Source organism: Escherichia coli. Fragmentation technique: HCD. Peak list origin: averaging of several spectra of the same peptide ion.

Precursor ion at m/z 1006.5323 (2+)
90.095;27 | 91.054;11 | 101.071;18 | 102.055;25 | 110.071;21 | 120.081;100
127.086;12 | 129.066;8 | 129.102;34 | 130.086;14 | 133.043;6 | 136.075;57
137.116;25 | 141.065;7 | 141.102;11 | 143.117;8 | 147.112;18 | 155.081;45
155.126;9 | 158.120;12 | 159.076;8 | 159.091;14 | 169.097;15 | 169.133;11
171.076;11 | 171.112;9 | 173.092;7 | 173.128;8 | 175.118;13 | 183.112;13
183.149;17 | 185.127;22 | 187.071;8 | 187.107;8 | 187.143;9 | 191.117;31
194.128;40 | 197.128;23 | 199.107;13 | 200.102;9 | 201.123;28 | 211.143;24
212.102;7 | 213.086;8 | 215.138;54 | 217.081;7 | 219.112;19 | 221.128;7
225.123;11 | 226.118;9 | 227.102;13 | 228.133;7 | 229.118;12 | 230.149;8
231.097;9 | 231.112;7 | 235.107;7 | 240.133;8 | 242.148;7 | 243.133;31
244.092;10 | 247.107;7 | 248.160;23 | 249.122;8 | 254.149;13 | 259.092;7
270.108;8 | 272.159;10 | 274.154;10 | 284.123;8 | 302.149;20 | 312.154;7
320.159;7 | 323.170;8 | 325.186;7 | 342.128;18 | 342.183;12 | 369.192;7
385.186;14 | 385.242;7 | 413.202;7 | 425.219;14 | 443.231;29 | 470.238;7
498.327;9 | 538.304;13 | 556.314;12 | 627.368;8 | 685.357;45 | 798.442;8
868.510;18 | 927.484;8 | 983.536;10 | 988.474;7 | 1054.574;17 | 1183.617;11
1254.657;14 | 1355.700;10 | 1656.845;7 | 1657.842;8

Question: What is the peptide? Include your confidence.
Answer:
1. ELLPGFTAEADQLELLSR(+10.01) - 0.99

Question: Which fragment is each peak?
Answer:
185.127,y_1
272.159,y_2
385.242,y_3
498.327,y_4
627.368,y_5
868.510,y_7
983.536,y_8
1054.574,y_9
1183.617,y_10
1254.657,y_11
1355.700,y_12
1656.845,y_15
243.133,b_2
254.149,y_2-H2O
225.123,b_2-H2O
102.055,a_1
215.138,a_2
302.149,int. PGF
320.159,int. FTA
101.071,imm. Q
120.081,imm. F
1657.842,y_15 iso1

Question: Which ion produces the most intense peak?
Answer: Ion: imm. F. m/z: 120.081. Corresponds to the immonium ion of phenylalanine.

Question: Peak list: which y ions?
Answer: y1, y2, y3, y4, y5, y7, y8, y9, y10, y11, y12 and y15.

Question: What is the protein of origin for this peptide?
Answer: Probable ketoamine kinase YniA (yniA, P77739), residues 50 to 67.

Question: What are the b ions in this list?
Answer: b2.